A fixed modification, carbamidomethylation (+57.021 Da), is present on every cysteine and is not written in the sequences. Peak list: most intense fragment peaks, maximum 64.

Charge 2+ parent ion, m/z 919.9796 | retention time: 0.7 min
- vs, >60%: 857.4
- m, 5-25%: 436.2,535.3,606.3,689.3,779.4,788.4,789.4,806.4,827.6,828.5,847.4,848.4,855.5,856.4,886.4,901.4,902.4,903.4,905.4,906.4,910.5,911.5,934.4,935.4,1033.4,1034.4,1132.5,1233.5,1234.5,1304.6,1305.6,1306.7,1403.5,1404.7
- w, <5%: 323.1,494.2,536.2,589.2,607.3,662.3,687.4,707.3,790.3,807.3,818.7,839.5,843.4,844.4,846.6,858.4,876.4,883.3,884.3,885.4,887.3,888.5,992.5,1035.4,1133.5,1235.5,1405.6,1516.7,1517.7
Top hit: NAHLVATVVSGKEEEGAK
Match confidence: 99%
Molecular formula: C78H131N23O28
Intensity explained: 53%
Bonds covered: 12 of 17
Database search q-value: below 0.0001
Observed mass: 1837.945 Da
Annotation: y13+ = 1304.6 | y10+ = 1033.4 | y16++ = 827.6 | b8-H2O+ = 788.4 | y8+ = 847.4 | y14+ = 1403.5 | y12+ = 1233.5 | y13+ isotope = 1305.6 | y9+ = 934.4 | b5+ = 535.3 | y10+ isotope = 1034.4 | y14+ isotope = 1404.7 | y12+ isotope = 1234.5 | b6+ = 606.3 | b4+ = 436.2 | b9+ = 905.4 | b8+ = 806.4 | y11+ = 1132.5 | b13+ = 1306.7 | y9+ isotope = 935.4 | y8+ isotope = 848.4 | b9+ isotope = 906.4 | b7-H2O+ = 689.3 | b5+ isotope = 536.2 | b9-NH3+ = 888.5 | b10+ = 992.5 | y15+ = 1516.7 | b3+ = 323.1 | y11+ isotope = 1133.5 | b7+ = 707.3 | y15+ isotope = 1517.7 | y6+ = 662.3 | b6+ isotope = 607.3 | y7+ = 790.3 | b8+ isotope = 807.3 | b6-NH3+ = 589.2

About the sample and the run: Proteins were digested with trypsin. The experiment used LTQ Orbitrap Velos as its mass spectrometer. Fragments were measured at unit resolution, so match them within 0.5 m/z.